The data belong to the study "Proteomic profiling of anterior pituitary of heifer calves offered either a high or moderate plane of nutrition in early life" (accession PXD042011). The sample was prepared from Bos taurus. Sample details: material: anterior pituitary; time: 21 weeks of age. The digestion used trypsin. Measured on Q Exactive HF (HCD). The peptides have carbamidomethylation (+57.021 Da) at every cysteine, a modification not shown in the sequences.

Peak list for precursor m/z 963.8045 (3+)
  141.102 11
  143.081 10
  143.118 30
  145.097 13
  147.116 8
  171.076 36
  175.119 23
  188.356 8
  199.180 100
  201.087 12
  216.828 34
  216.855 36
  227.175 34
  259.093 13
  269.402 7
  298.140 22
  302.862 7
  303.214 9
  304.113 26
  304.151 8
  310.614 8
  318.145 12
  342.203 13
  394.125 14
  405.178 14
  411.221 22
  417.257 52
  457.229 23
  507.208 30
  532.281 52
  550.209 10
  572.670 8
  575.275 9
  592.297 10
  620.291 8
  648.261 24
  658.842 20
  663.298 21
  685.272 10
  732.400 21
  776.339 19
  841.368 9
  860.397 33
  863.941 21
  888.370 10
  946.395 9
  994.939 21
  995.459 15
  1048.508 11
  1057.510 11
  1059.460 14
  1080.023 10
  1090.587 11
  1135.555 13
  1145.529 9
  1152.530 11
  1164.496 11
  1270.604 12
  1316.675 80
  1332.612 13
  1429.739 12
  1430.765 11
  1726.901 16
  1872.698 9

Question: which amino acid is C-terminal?
Arginine, symbol R.

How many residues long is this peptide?
The peptide has 26 residues.

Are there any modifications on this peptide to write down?
Negative.

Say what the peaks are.
175.119 y1 | 303.214 y2 | 417.257 y3 | 532.281 y4 | 732.400 y6 | 1090.587 y10 | 1316.675 y12 | 658.842 y12++ | 1429.739 y13 | 1726.901 y16 | 863.941 y16++ | 1057.510 y19++ | 1135.555 y21++ | 227.175 b2 | 342.203 b3 | 457.229 b4 | 620.291 b5 | 1048.508 y19-H2O++ | 199.180 a2 | 592.297 a5 | 201.087 internal-AE | 259.093 internal-EE | 298.140 internal-EPA | 394.125 internal-DDY | 411.221 internal-PAEL | 507.208 internal-IDDY

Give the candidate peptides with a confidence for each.
LIDDYGVEEEPAELPEGTSLTVDNKR
Assignment confidence: 99%

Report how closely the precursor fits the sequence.
The theoretical value, m/z 963.8049, yields a relative error of -0.4 ppm.

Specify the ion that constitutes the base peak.
The peak at m/z 199.180 comes from a2, that is, the first 2 residues (LI), charge 1+, minus CO.

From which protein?
Purine rich element binding protein A (PURA, A0ABI0P7B4), residues 205 to 230.